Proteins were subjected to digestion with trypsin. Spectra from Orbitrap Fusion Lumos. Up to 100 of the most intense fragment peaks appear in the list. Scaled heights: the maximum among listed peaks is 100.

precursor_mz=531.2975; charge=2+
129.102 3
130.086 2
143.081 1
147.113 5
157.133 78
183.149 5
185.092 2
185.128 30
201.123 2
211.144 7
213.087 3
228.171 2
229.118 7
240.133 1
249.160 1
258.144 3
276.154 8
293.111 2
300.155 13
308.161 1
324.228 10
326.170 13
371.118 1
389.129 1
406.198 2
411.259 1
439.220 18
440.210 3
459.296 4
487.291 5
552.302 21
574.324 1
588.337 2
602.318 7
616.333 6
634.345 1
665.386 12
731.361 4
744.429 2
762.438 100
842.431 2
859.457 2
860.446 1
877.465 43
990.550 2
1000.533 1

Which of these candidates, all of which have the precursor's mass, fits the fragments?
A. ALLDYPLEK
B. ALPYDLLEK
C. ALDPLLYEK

C fits best.

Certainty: 0.99
Labelled peaks: 129.102 [y1-H2O] | 130.086 [y1-NH3] | 147.113 [y1] | 157.133 [a2] | 183.149 [internal-PL-CO] | 185.092 [internal-DP-CO] | 185.128 [b2] | 201.123 [internal-LD-CO] | 211.144 [internal-PL] | 213.087 [internal-DP] | 229.118 [internal-LD] | 258.144 [y2-H2O] | 276.154 [y2] | 293.111 [internal-YE] | 300.155 [b3] | 324.228 [internal-PLL] | 326.170 [internal-LDP] | 406.198 [internal-LYE] | 439.220 [y3] | 487.291 [internal-PLLY] | 552.302 [y4] | 616.333 [internal-PLLYE] | 665.386 [y5] | 744.429 [y6-H2O] | 762.438 [y6] | 859.457 [y7-H2O] | 860.446 [y7-NH3] | 877.465 [y7] | 990.550 [y8]